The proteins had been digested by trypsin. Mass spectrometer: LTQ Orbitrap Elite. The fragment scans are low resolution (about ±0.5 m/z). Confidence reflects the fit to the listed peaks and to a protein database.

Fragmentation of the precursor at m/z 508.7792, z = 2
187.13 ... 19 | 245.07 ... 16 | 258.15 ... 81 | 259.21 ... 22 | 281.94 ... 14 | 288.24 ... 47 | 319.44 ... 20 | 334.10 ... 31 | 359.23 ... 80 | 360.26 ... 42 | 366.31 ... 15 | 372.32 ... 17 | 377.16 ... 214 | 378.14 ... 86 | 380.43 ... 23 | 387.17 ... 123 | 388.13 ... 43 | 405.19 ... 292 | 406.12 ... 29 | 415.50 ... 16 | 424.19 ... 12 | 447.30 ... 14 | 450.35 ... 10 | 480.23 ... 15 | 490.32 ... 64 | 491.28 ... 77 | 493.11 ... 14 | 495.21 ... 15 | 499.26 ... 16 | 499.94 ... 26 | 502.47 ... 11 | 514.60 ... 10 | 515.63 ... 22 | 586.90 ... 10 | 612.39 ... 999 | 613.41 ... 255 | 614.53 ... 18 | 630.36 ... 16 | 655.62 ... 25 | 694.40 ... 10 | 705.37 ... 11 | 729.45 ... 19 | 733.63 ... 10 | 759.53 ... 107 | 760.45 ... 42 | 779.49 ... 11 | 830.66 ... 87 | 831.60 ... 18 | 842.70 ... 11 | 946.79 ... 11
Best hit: ADAFPQVLR (prob. 99%)
Formula: C46H73N13O13; Calculated mass: 1015.5451 Da; Precursor mass error: -1.2 ppm; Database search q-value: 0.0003; Precursor neutral mass: 1015.544 Da; Order taken from the database: A1-D2, P5-V7, L8-R9
What each peak is:
* 258.15 = b3
* 288.24 = y2
* 377.16 = a4
* 380.43 = y6^2
* 387.17 = b4-18 or y3
* 405.19 = b4
* 406.12 = b4 13C
* 499.94 = precursor-18^2
* 612.39 = y5
* 613.41 = y5 13C
* 759.53 = y6
* 760.45 = y6 13C
* 830.66 = y7
* 831.60 = y7 13C